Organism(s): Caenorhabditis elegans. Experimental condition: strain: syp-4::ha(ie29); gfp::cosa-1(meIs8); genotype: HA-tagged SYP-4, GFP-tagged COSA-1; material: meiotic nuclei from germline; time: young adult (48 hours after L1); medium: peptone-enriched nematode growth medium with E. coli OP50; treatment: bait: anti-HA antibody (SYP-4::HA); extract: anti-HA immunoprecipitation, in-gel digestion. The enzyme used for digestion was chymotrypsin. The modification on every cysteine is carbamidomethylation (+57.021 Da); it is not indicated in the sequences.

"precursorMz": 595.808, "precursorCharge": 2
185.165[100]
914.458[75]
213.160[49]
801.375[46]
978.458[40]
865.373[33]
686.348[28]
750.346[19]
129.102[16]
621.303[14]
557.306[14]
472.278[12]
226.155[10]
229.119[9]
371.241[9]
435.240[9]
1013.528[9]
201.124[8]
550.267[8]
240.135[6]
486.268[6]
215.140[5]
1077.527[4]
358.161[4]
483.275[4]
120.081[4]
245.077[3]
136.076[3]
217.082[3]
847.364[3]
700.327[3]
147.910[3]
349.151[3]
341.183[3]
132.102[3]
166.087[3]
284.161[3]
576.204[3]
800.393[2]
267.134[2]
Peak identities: 185.165 -> a2 | 914.458 -> y8-CH4SO | 213.160 -> b2 | 801.375 -> y7-CH4SO | 978.458 -> y8 | 865.373 -> y7 | 686.348 -> y6-CH4SO | 750.346 -> y6 | 621.303 -> y5 | 557.306 -> y5-CH4SO | 229.119 -> internal-LD | 371.241 -> y3-CH4SO | 435.240 -> y3 | 1013.528 -> y9-CH4SO | 201.124 -> internal-LD-CO | 550.267 -> y4 | 486.268 -> y4-CH4SO | 215.140 -> y2-CH4SO | 1077.527 -> y9 | 358.161 -> internal-LDE | 245.077 -> internal-DE | 217.082 -> internal-DE-CO | 847.364 -> y7-H2O | 132.102 -> y1
Likeliest peptide: LVLDEADRM(+15.99)L [fair]; alternatively LVLDEADRM(+15.99)I [speculative]
The I/L forms fit the peaks equally well.